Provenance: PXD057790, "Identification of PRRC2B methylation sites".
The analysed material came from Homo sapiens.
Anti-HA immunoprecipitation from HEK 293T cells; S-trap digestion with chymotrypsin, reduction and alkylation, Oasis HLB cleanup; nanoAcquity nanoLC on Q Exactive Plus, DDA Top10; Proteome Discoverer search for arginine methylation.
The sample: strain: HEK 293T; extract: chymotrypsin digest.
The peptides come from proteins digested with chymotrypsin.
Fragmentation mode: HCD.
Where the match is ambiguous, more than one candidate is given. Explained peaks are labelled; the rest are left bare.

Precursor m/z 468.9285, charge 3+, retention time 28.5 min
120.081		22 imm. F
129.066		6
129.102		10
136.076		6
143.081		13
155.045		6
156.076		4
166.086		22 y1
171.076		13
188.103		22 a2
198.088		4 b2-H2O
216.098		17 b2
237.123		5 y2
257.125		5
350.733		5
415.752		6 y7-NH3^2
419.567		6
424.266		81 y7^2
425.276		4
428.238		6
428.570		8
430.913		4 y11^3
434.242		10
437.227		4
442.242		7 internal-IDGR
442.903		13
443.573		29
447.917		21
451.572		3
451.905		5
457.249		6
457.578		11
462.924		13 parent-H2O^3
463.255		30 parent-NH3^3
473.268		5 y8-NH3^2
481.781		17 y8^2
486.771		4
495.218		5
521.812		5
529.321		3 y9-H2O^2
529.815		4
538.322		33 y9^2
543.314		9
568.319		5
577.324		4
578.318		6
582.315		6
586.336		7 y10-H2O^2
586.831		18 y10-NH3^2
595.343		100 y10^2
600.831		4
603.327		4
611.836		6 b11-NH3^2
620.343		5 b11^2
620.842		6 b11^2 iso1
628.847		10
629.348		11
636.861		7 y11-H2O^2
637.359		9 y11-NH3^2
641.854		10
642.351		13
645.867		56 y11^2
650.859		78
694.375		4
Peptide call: NTNIDGRRKIAF
Certainty: very strong, 99%
Lower-ranked matches: none in contention
Molecular formula: C60H101N21O18 | Theoretical neutral mass: 1403.7633 Da | Precursor mass error: +0.2 ppm | Backbone bonds with an ion: 7 of 11 | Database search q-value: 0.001 | Protein match: Small ribosomal subunit protein uS13 (RPS18, P62269) | Species: Homo sapiens | Precursor neutral mass: 1403.764 Da | Order not fixed by the main ion series: G6-I10